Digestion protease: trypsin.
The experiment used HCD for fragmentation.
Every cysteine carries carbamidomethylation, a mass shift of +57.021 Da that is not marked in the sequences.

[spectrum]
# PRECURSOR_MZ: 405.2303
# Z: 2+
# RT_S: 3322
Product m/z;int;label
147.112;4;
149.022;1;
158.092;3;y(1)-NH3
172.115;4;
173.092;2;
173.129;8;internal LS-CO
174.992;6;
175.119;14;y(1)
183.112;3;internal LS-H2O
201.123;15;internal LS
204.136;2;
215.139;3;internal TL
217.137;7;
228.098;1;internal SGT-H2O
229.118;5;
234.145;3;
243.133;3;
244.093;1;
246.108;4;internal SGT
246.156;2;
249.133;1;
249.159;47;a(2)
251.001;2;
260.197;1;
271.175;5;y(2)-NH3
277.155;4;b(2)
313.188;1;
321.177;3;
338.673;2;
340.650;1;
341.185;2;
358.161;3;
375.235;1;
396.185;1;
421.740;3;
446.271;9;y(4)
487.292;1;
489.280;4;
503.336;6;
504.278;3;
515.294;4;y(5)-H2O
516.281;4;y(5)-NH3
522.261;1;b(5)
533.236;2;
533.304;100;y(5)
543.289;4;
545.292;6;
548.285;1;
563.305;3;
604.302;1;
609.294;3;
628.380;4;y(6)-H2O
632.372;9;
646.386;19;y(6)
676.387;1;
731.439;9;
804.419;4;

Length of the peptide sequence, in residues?
Residue count: 7.

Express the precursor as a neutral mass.
(m/z − 1.00728) × 2 = 808.446 Da.

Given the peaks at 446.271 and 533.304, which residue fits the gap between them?
The difference is 87.033, which corresponds to serine (S), residue mass 87.032.

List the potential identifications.
YLSGTLR [99%]